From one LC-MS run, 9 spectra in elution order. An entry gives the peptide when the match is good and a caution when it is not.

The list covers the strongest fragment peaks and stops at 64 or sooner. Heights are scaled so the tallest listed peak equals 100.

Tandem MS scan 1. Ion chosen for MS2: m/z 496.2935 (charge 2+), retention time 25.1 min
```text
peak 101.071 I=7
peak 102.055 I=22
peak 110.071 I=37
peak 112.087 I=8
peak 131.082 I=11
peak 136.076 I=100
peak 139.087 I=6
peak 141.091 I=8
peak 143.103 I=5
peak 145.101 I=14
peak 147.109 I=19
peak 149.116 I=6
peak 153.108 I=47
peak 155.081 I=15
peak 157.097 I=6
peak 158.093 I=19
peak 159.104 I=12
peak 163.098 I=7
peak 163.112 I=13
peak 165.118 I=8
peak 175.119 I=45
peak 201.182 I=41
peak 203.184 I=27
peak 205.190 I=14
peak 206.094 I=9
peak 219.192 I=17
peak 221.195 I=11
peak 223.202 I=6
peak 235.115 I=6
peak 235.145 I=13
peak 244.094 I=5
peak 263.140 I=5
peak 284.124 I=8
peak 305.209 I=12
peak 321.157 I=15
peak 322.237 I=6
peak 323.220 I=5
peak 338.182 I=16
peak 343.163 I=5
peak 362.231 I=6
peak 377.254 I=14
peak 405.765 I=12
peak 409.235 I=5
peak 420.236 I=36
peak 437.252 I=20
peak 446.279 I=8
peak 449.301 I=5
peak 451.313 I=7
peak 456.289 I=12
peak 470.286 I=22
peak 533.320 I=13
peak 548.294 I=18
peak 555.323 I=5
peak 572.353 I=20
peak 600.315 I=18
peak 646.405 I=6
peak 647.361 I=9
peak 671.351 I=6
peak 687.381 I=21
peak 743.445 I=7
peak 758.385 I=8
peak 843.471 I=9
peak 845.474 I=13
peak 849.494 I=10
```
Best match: unassigned

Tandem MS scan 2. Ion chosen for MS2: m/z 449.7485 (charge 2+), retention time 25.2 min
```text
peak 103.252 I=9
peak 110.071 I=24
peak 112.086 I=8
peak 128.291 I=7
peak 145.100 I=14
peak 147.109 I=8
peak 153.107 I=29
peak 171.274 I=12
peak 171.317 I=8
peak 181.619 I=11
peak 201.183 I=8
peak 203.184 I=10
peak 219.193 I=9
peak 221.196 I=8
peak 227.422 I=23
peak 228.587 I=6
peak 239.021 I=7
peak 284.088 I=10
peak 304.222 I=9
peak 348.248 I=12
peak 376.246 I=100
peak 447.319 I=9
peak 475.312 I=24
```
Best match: no reliable match

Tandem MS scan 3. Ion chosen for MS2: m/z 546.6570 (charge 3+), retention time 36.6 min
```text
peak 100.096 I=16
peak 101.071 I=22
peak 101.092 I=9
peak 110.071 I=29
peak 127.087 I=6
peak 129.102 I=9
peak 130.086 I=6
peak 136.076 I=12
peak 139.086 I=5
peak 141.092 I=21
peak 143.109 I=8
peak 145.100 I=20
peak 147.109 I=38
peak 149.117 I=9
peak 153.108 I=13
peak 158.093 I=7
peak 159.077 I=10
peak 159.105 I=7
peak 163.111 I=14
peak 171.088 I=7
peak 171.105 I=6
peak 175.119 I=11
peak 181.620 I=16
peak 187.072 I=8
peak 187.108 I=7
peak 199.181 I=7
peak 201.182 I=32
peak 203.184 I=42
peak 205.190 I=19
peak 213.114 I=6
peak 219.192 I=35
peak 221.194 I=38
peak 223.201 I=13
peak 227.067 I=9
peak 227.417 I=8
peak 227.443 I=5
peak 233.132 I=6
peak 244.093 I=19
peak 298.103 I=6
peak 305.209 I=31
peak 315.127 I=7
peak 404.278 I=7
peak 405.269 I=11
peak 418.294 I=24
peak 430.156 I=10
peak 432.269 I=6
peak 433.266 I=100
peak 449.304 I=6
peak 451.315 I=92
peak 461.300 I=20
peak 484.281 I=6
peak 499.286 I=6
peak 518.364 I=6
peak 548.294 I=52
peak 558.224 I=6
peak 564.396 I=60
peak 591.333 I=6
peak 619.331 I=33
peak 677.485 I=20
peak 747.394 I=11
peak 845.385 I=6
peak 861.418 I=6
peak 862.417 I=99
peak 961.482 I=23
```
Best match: unassigned

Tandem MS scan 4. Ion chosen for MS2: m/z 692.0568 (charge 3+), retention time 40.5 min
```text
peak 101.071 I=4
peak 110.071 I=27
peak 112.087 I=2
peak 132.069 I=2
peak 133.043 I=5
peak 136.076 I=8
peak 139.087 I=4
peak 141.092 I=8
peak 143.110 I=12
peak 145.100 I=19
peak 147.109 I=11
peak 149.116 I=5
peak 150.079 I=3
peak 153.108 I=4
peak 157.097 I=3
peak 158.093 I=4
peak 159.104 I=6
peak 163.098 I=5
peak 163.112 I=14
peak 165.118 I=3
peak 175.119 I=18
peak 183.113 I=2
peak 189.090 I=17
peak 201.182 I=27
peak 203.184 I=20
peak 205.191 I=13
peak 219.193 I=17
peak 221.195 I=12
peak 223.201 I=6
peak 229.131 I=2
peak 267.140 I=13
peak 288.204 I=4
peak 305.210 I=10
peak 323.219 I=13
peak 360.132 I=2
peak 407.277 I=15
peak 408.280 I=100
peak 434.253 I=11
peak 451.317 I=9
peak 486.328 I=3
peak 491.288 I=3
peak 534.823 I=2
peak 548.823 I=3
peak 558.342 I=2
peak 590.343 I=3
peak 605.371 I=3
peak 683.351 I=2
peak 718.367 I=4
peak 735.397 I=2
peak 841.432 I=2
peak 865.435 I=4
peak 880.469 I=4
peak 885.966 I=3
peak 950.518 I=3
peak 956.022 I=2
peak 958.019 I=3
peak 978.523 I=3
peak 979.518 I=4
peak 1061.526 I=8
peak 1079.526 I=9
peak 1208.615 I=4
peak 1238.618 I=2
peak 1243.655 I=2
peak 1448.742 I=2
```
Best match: [+304.2054]-EK[+304.2054]TELFC[+57.0215]QALAR
Confidence in the match: 0.90
Fragment assignments: 101.07 = Q immonium, 112.09 = R-NH3 immonium, 133.04 = C(cam) immonium, 158.09 = y_1-NH3, 175.12 = y_1, 229.13 = y_2-NH3, 305.21 = cleaved tag, 434.25 = b_1, 548.82 = b_4++, 558.34 = y_5, 605.37 = b_5++, 718.37 = y_6, 865.44 = y_7, 950.52 = b_11++, 978.52 = y_8, 1208.62 = y_10

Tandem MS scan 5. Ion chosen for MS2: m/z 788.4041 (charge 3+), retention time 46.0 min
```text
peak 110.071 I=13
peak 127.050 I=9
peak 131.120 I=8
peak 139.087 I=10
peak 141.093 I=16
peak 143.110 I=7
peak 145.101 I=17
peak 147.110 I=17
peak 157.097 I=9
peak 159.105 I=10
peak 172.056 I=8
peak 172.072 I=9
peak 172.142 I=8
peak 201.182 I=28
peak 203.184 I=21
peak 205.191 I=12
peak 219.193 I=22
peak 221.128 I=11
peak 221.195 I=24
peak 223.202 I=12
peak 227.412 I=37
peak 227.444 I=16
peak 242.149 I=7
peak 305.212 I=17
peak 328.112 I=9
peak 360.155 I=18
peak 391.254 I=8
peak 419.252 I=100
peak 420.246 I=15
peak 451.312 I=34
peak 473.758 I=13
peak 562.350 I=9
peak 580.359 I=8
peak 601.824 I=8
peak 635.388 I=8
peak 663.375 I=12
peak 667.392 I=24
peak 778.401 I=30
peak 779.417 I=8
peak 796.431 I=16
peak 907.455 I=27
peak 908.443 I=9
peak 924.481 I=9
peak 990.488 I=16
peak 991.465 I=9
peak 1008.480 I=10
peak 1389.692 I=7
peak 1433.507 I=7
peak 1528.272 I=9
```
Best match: [+304.2054]-NPFDETFGNIQESEK[+304.2054]
Confidence in the match: 0.99
Fragment assignments: 172.07 = int. GN, 242.15 = int. IQ, 305.21 = cleaved tag, 360.16 = int. PFD, 391.25 = a_1, 419.25 = b_1, 451.31 = y_1, 562.35 = y_2-H2O, 580.36 = y_2, 635.39 = a_3, 663.38 = b_3, 667.39 = y_3, 778.40 = b_4, 779.42 = y_4-NH3, 796.43 = y_4, 907.46 = b_5, 924.48 = y_5, 990.49 = b_6-H2O, 991.47 = b_6-NH3, 1008.48 = b_6

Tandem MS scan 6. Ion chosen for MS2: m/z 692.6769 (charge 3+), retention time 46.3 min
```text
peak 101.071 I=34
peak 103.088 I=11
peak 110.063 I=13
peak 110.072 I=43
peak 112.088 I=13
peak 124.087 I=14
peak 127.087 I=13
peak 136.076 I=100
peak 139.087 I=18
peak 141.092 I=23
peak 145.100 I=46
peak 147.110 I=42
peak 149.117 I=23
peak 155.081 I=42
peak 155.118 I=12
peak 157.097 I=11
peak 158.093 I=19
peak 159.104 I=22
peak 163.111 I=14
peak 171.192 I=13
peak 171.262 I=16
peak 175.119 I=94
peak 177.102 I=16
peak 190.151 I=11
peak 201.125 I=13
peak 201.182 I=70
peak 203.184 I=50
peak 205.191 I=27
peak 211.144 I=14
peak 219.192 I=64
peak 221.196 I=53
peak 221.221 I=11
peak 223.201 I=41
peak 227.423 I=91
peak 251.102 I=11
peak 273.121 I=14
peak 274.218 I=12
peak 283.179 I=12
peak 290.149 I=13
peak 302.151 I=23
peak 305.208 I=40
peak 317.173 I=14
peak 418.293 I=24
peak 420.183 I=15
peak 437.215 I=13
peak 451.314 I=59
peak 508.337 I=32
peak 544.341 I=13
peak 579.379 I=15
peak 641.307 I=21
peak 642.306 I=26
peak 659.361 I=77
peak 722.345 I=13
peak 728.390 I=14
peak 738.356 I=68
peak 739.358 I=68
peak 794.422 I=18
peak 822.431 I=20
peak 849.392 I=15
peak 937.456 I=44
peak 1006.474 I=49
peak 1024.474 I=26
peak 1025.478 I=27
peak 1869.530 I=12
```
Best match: none found

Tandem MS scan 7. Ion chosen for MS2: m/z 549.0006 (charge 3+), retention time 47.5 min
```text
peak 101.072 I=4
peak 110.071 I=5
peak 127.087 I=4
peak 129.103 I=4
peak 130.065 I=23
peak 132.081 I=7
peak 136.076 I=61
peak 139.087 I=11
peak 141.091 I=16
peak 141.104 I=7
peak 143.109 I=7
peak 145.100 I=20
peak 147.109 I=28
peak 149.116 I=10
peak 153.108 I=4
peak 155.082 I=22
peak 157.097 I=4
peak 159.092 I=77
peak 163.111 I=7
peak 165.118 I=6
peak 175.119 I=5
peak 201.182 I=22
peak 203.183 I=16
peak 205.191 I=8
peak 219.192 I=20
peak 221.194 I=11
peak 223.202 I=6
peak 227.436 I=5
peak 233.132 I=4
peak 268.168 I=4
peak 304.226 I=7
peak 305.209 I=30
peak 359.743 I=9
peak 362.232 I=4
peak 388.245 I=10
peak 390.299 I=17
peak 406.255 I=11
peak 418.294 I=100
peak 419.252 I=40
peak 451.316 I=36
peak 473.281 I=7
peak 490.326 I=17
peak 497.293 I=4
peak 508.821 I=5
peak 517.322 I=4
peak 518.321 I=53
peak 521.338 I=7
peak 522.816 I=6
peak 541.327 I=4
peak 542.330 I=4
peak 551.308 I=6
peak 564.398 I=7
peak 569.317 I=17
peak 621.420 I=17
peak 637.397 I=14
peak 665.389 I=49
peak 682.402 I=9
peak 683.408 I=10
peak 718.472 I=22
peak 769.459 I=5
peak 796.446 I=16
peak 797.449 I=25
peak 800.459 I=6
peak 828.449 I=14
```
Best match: [+304.2054]-NVFYVPGIK[+304.2054]
Confidence in the match: 0.98
Fragment assignments: 136.08 = Y immonium, 305.21 = cleaved tag, 359.74 = y_4++, 419.25 = b_1, 451.32 = y_1, 490.33 = a_2, 518.32 = b_2, 564.40 = y_2, 621.42 = y_3, 637.40 = a_3, 665.39 = b_3, 718.47 = y_4, 800.46 = a_4, 828.45 = b_4

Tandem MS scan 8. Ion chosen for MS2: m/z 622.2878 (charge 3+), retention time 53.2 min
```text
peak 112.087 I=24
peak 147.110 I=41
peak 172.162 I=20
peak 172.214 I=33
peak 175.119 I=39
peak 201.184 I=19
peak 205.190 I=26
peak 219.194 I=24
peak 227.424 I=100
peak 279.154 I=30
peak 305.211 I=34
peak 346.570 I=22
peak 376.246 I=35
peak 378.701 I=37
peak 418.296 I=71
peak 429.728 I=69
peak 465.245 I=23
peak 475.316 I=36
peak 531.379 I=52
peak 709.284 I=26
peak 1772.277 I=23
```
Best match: unidentified

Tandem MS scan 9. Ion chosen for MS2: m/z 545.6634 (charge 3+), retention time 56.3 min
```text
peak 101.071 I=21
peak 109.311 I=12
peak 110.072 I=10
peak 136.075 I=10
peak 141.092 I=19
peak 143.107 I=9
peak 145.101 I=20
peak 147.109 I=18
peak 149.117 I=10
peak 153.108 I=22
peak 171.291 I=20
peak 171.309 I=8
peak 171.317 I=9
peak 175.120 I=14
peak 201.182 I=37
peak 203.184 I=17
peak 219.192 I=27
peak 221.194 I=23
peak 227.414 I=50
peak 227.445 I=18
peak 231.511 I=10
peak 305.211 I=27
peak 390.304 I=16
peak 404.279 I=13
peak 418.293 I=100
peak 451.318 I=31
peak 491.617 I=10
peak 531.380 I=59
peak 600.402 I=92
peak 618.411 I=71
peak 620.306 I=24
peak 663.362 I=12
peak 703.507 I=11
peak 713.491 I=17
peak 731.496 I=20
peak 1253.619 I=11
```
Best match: unidentified

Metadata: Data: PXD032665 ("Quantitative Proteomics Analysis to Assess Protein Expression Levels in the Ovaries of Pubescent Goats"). The sample under study is from Capra hircus. Digestion of the proteins employed trypsin. Spectrometer: Q Exactive HF.